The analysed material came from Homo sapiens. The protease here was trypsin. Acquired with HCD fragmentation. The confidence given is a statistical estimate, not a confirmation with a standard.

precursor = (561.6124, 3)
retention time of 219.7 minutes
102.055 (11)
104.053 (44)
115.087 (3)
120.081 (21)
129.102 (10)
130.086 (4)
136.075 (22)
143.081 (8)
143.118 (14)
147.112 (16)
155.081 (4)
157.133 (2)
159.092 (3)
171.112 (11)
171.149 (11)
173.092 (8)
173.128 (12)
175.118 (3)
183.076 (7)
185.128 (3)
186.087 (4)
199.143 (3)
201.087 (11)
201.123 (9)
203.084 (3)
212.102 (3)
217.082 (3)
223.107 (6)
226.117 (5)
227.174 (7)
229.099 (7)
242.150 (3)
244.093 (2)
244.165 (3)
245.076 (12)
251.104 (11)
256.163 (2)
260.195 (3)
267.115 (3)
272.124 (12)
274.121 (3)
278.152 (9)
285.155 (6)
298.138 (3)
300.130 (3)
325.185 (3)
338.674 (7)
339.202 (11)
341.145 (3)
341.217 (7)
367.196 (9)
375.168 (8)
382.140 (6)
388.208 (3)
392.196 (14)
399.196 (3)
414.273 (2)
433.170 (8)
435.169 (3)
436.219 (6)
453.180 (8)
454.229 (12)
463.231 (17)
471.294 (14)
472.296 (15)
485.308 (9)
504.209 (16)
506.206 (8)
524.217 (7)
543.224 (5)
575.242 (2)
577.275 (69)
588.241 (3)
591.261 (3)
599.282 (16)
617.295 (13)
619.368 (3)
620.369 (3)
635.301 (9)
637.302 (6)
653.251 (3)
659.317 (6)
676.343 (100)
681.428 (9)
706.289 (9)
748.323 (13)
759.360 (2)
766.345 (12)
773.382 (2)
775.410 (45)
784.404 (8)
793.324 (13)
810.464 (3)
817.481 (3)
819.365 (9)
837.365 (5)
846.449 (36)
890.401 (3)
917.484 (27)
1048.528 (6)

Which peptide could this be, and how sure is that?
EAALSYMAAVVNANMK
Match probability: 0.99

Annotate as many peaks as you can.
- y1, 147.112
- y2, 278.152
- y3, 392.196
- y4, 463.231
- y5, 577.275
- y6, 676.343
- y6^2, 338.674
- y7, 775.410
- y7^2, 388.208
- y8, 846.449
- y9, 917.484
- y10, 1048.528
- b2, 201.087
- b3, 272.124
- b6, 635.301
- b7, 766.345
- y1-H2O, 129.102
- y1-NH3, 130.086
- y3-NH3, 375.168
- y6-NH3, 659.317
- b2-H2O, 183.076
- b4-H2O, 367.196
- b5-H2O, 454.229
- b6-H2O, 617.295
- b7-H2O, 748.323
- b8-H2O, 819.365
- b9-H2O, 890.401
- a1, 102.055
- a2, 173.092
- internal AA-CO, 115.087
- internal AA, 143.081
- internal AV-CO, 143.118
- internal AL-CO, 157.133
- internal AV, 171.112
- internal VV-CO, 171.149
- internal LS-CO, 173.128
- internal AL, 185.128
- internal NA, 186.087
- internal VV, 199.143
- internal LS, 201.123
- internal MA, 203.084
- internal SY-CO, 223.107
- internal AAV, 242.150
- internal SY, 251.104
- internal AAL, 256.163
- internal MAA, 274.121
- internal VNA, 285.155
- internal NAN, 300.130
- internal AAVV, 341.217
- internal SYM, 382.140
- internal VNAN, 399.196
- internal SYMA, 453.180
- immonium M, 104.053
- immonium Y, 136.075

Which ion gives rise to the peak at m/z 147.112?
For m/z 147.112, the assignment is y1: the last residue (K), charge 1+.

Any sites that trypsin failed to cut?
Zero.